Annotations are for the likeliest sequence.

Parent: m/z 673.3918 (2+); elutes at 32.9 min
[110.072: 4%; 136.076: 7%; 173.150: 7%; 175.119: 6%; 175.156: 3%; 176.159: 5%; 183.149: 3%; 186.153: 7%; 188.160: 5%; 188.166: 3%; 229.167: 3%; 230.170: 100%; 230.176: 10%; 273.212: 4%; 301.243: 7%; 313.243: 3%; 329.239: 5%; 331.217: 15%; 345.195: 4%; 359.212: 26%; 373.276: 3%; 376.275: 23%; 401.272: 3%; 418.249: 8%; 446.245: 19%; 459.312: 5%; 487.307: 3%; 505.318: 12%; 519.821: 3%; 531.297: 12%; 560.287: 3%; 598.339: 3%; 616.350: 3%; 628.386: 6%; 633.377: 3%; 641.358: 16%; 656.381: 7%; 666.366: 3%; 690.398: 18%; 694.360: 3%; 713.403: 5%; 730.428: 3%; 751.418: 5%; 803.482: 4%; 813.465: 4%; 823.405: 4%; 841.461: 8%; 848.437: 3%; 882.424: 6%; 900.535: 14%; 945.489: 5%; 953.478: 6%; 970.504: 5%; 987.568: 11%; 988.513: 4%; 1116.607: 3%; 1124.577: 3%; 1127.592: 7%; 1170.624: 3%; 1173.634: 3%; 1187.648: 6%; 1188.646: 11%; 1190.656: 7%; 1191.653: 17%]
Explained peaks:
* 230.170 = whole tag
* 331.217 = a1+
* 359.212 = b1+
* 376.275 = y1+
* 418.249 = a2+
* 446.245 = b2+
* 487.307 = y2-H2O+
* 505.318 = y2+
* 616.350 = y3-NH3+
* 628.386 = a4+
* 633.377 = y3+
* 656.381 = b4+
* 690.398 = y4+
* 713.403 = b5+
* 803.482 = y5+
* 813.465 = a6+
* 841.461 = b6+
* 900.535 = y6+
* 953.478 = b7-NH3+
* 970.504 = b7+
* 987.568 = y7+
Peptide call: [+229.1629]-ESPLGQEK[+229.1629]
P(correct): 99%
Formula: C53[13C]8H102N12[15N]2O19 | Error: +2.7 ppm | Intensity explained: 56% | Bonds covered: 7 of 7 | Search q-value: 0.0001 | Order not fixed by the main ion series: none

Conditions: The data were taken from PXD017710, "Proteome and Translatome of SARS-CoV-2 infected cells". organism=Homo sapiens. Sample conditions: run type: fraction series; material: cells; fraction: 3. Protein cleavage by trypsin. Instrument = Q Exactive HF; fragmentation = HCD.